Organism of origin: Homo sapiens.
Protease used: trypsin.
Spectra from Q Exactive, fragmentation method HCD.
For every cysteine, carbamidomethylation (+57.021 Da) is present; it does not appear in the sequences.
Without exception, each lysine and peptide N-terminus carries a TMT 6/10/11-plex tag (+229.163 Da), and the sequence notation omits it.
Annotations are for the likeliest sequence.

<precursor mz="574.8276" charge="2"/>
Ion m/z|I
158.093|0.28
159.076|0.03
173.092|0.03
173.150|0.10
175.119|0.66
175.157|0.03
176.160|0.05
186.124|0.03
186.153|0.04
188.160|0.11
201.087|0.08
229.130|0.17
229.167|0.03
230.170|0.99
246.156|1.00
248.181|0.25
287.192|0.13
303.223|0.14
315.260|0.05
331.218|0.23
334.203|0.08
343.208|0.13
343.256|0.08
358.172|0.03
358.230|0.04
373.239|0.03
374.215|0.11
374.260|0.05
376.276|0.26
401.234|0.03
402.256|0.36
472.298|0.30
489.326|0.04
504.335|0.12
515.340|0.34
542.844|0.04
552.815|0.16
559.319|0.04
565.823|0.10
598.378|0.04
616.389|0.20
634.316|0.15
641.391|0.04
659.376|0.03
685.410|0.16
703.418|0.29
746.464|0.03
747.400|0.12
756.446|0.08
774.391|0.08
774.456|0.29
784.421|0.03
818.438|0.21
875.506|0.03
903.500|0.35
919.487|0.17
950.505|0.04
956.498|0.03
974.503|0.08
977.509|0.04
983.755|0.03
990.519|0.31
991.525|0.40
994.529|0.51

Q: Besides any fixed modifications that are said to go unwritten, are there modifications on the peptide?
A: None to report.

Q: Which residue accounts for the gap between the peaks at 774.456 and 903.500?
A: The gap is 129.044, which matches glutamate (E), residue mass 129.043.

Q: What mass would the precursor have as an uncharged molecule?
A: 1147.641 Da, which is the difference m/z − 1.00728 multiplied by 2.

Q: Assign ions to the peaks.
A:
  158.093 y1-17
  159.076 int. SA
  173.092 int. AE-28
  175.119 y1
  201.087 int. AE
  229.130 y2-17
  230.170 tag ion
  246.156 y2
  303.223 a1
  331.218 b1
  358.172 y3-17
  374.260 a2
  402.256 b2
  515.340 b3
  565.823 precursor-18^2
  598.378 b4-18
  616.389 b4
  634.316 y6
  685.410 b5-18
  703.418 b5
  746.464 a6
  747.400 y7
  756.446 b6-18
  774.456 b6
  818.438 y8
  875.506 a7
  903.500 b7

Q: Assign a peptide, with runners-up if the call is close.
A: TALTSAEAR
ID confidence: 99%

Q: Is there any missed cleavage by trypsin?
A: No, none.

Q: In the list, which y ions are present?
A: y1, y2, y6, y7 and y8.

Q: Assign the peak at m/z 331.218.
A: It is b1 at m/z 331.218: the first residue (T), charge 1+.

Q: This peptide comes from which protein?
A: Pericentrin (PCNT, O95613), residues 2544 to 2552.